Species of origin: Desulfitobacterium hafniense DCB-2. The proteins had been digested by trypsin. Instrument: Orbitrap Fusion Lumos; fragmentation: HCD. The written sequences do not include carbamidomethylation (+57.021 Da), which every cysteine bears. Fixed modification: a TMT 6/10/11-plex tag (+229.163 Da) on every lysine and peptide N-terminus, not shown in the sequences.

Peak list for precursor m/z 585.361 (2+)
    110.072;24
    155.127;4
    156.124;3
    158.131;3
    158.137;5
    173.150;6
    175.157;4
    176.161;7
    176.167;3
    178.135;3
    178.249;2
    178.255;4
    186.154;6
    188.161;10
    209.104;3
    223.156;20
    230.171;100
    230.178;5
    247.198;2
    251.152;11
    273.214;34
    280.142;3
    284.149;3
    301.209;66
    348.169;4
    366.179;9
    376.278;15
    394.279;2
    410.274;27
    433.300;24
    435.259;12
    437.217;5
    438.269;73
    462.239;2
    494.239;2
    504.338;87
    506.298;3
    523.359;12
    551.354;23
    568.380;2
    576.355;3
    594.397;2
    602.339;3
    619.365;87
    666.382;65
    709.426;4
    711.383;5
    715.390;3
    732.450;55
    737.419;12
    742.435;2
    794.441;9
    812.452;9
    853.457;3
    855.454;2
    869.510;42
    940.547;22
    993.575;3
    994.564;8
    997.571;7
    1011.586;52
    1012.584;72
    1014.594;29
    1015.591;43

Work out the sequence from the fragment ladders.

The neutral mass of the precursor (m/z 585.361, 2+) is 1168.707 Da.

The y series goes from the C-terminus, and its starting value is water plus a proton (19.018):
y1 376.278: +357.260 = K(+229.16)
y2 433.300: +57.022 = G
y3 504.338: +71.038 = A
y4 619.365: +115.027 = D
y5 732.450: +113.085 = L/I
y6 869.510: +137.060 = H
Remainder from the last y ion to MH+: 300.20 = A with the terminal +229.16

b series from the N-terminal end, starting value H+ (1.007):
b1 301.209: +300.202 = A with the terminal +229.16
b2 438.269: +137.060 = H
b3 551.354: +113.085 = L/I
b4 666.382: +115.028 = D
b5 737.419: +71.037 = A
b6 794.441: +57.022 = G
From the final b ion to the full peptide (MH+, water subtracted): 357.26 = K(+229.16)

The peptide matched here is AHIDAGK; its mass is calculated as 1168.697 Da. The steps do not tell L from I, so the letters chosen there are not shown by the ladders.

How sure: high, 99%
Marked peaks:
ion	m/z
whole tag	230.171
y(3)	504.338
y(4)	619.365
b(2)	438.269
b(1)	301.209
b(4)	666.382
y(5)	732.450
y(6)	869.510
a(1)	273.214
a(2)	410.274
y(2)	433.300
imm. H	110.072
b(3)	551.354
internal HI-28	223.156
y(1)	376.278
b(5)	737.419
a(3)	523.359
y(6)(2+)	435.259
internal HI	251.152
b(6)	794.441
internal HID	366.179
internal HIDA	437.217
a(5)	709.426
parent-18(2+)	576.355
y(4)-17	602.339